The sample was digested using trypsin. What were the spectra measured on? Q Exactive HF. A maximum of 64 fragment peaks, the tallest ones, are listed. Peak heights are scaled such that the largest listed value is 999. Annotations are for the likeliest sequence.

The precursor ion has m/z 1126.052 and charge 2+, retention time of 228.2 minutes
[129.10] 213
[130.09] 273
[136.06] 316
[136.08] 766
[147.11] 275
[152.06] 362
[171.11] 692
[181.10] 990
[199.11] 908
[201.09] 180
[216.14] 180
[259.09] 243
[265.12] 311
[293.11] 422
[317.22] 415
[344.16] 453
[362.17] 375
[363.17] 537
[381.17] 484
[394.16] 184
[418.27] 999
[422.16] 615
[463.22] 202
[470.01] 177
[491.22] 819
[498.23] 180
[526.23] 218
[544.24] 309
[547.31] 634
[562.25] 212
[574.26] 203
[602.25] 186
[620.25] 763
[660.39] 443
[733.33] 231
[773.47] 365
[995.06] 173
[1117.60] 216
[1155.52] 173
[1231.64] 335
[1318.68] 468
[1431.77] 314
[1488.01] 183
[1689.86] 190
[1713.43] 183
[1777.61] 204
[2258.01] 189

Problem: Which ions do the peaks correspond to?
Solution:
147.11 → y1 +K
317.22 → y3 +GI
418.27 → y4 +T
547.31 → y5 +E
660.39 → y6 +L
773.47 → y7 +L
1117.60 → y10 +SQE
1231.64 → y11 +N
1318.68 → y12 +S
1431.77 → y13 +L
1689.86 → y15 +EE
201.09 → b2 +EA
562.25 → b5 +PTY
129.10 → y1-H2O
130.09 → y1-NH3
381.17 → b4-H2O
544.24 → b5-H2O
344.16 → internal PTY-H2O
362.17 → internal PTY
394.16 → internal TYE
422.16 → internal YEE
491.22 → internal PTYE
620.25 → internal PTYEE
733.33 → internal PTYEEL
136.08 → imm(Y)

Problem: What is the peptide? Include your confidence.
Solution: EAPTYEELSNSQELLETGIK (near certain)